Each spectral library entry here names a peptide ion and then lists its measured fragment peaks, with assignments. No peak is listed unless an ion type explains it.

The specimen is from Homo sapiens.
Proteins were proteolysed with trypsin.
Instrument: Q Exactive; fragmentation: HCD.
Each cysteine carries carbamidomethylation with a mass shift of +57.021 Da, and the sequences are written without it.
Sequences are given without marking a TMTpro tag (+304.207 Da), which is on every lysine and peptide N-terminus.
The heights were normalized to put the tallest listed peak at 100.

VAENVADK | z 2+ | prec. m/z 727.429
451.319|100% [y1];404.282|96% [b1];305.214|34% [tag ion];637.383|30% [y3];604.362|30% [b3];817.473|28% [b5]
1003.534|26% [b7];475.319|24% [b2];1050.573|22% [y7];718.402|20% [b4];566.346|19% [y2];376.287|17% [a1]
736.451|11% [y4];888.507|10% [b6]
Match confidence: 99%

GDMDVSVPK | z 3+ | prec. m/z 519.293
548.372|100% [y2];723.329|34% [b4];451.319|29% [y1];891.418|17% [b6-H2O];169.097|16% [VS-H2O internal];608.302|13% [b3]
477.262|12% [b2];305.214|11% [tag ion];104.053|10% [imm. M];274.689|8% [y2^2];187.107|7% [VS internal];909.431|5% [b6]
159.113|5% [VS-CO internal];822.397|4% [b5]
Match confidence: 99%